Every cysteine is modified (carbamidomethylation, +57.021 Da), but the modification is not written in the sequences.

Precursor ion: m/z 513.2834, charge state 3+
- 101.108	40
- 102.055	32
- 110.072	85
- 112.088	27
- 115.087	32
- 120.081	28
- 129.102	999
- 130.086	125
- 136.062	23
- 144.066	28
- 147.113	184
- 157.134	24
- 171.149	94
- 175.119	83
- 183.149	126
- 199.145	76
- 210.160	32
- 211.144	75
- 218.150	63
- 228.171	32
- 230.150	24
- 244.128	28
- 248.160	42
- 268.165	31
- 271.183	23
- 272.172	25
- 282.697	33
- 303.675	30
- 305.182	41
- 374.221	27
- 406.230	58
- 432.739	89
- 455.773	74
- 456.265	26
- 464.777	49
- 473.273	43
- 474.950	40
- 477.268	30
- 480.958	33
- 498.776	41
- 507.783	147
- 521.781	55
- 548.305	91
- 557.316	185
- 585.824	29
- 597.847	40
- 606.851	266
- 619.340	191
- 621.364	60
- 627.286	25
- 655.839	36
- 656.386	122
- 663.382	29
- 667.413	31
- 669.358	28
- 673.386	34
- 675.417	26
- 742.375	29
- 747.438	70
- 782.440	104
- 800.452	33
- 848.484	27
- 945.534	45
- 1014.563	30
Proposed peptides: unassigned
Neutral mass: 1536.828 Da

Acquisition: Sample species: Homo sapiens. Conditions of this sample: material: cultured cells (cell line). Instrument: Q Exactive HF.